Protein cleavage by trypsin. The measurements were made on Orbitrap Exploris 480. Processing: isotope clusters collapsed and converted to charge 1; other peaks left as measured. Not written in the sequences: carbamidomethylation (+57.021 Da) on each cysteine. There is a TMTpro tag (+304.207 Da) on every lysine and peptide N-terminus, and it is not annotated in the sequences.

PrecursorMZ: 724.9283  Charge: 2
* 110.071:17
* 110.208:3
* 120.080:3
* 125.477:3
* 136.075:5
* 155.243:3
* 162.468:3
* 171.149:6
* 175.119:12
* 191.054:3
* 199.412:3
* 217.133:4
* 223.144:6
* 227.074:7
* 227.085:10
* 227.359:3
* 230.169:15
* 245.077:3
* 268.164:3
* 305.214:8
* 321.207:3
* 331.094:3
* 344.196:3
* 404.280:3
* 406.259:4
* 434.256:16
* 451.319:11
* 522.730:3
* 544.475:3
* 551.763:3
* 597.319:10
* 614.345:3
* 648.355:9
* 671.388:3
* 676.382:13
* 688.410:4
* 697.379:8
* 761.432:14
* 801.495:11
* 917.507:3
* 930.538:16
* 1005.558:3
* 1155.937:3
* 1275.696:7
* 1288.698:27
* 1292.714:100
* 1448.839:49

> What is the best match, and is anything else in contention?
VDEIPFVVAR
Assignment confidence: 99%

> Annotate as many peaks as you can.
120.080: immonium F | 175.119: y1 | 305.214: intact tag | 404.280: b1 | 648.355: b3 | 671.388: y6-NH3 | 688.410: y6 | 761.432: b4 | 801.495: y7 | 930.538: y8 | 1005.558: b6 | 1448.839: precursor